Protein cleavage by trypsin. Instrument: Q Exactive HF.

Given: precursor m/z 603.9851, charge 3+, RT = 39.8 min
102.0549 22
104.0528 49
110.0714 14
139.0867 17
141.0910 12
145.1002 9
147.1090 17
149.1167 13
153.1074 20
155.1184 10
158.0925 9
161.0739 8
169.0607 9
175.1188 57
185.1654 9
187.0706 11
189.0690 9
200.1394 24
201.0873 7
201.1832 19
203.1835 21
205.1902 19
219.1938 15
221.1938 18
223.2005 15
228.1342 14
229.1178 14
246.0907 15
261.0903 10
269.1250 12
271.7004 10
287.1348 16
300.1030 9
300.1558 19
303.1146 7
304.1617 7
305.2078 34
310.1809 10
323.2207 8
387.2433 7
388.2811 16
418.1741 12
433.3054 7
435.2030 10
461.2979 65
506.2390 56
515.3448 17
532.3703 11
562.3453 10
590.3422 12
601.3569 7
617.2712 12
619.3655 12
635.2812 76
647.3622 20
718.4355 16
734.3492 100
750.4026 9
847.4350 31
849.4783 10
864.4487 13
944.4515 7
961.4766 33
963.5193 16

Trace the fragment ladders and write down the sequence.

Converting the precursor at m/z 603.9851 (3+) to neutral mass gives 1808.933 Da.

y ions in order from the C-terminus, measured from water plus a proton (19.018):
y1 175.1188: +156.1010 = R
y2 304.1617: +129.0429 = E
y3 435.2030: +131.0413 = M
y4 506.2390: +71.0360 = A
y5 635.2812: +129.0422 = E
y6 734.3492: +99.0680 = V
y7 847.4350: +113.0858 = L/I
y8 961.4766: +114.0416 = N
Step from the last y ion to MH+: 848.46 = an open gap

From the N-terminus, the b series, with one proton (1.007) as its origin:
b2 532.3703: +531.3630 = a gap, perhaps K(+304.21) + V
b 718.4355: +186.0652 = a gap, perhaps W, or A + D, or E + G
b 849.4783: +131.0428 = M
b 963.5193: +114.0410 = N

Reading, N- to C-terminus: (531.3630 Da)(186.0652 Da)MNLVEAMER (unresolved stretches are given as masses). Any L could be I.

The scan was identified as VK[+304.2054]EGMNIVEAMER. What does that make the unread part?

531.3630: VK[+304.2054], 531.369 by calculation
186.0652: EG, 186.064 by calculation
Peptide mass: 1808.943 Da (calculated).

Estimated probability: 0.99
Labelled peaks: {"immonium E": 102.0549, "immonium M": 104.0528, "y1-NH3": 158.0925, "int GM-CO": 161.0739, "int EG-H2O": 169.0607, "y1": 175.1188, "int EG": 187.0706, "int GM": 189.0690, "int NI-CO": 200.1394, "int EA": 201.0873, "int NI": 228.1342, "int VE": 229.1178, "int MN": 246.0907, "int ME": 261.0903, "y2-NH3": 287.1348, "int VEA": 300.1558, "int GMN": 303.1146, "y2": 304.1617, "y3-NH3": 418.1741, "y3": 435.2030, "y4": 506.2390, "b2-NH3": 515.3448, "b2": 532.3703, "y5-H2O": 617.2712, "y5": 635.2812, "b4": 718.4355, "y6": 734.3492, "y7": 847.4350, "b5": 849.4783, "y8-NH3": 944.4515, "y8": 961.4766, "b6": 963.5193}